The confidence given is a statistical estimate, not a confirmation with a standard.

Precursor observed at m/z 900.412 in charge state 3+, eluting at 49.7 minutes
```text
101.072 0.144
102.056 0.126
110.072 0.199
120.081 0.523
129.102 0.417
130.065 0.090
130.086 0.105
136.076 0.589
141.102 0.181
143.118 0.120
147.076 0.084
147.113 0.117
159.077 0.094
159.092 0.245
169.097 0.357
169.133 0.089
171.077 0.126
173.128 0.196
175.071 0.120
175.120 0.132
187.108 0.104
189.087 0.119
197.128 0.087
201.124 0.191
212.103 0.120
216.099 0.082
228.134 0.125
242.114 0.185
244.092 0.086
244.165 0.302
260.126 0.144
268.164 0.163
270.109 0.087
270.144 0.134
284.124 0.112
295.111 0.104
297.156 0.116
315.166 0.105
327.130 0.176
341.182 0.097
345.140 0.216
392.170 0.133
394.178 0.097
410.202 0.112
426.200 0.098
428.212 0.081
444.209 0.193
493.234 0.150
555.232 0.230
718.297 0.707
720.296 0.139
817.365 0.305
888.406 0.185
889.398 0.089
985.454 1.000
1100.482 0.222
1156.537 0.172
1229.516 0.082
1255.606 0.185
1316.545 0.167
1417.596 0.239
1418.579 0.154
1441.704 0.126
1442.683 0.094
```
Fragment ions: none
Putative IDs: not identified
Neutral mass: 2698.214 Da

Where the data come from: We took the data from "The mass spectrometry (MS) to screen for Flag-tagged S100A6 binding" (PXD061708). The sample material stems from Homo sapiens. HEK-293T lysates (NP-40 buffer) immunoprecipitated with anti-Flag and protein A/G magnetic beads; eluate run on 15% SDS-PAGE, Coomassie-stained band excised, in-gel digested, LC-MS/MS on Q Exactive. Digestion: trypsin. Precursors were fragmented using HCD; instrument: Q Exactive.